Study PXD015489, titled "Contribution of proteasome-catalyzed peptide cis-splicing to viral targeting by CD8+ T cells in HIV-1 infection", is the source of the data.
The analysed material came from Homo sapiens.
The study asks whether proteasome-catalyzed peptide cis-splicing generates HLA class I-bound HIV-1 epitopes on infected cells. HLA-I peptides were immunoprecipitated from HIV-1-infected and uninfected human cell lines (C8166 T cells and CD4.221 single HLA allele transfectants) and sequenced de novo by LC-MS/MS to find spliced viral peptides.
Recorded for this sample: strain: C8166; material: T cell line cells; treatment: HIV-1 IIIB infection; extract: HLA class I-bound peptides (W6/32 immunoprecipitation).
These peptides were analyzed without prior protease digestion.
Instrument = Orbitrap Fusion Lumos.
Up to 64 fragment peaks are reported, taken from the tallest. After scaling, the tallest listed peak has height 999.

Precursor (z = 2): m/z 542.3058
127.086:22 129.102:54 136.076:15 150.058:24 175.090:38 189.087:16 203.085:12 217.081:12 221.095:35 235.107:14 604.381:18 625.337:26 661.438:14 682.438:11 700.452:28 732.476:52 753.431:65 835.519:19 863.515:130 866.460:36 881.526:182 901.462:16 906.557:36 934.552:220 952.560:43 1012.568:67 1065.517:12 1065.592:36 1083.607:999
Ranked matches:
* AMKKKIYAM, very strong
Modified residues: none | Chemical formula: C49H86N12O11S2 | Monoisotopic mass: 1082.5980 Da | Error: -0.9 ppm | Explained intensity: 85% | Backbone bonds with an ion: 7 of 8 | Protein match: Gigaxonin (GAN, Q9H2C0) | Order not shown by the fragments: K5-I6
Explained peaks: 136.076 = Imm-Y | 150.058 = y1 | 175.090 = a2 | 203.085 = b2 | 221.095 = y2 | 625.337 = y5 | 682.438 = b6-H2O | 700.452 = b6 | 753.431 = y6 | 835.519 = a7 | 863.515 = b7 | 881.526 = y7 | 906.557 = a8 | 934.552 = b8 | 1012.568 = y8 | 1083.607 = prec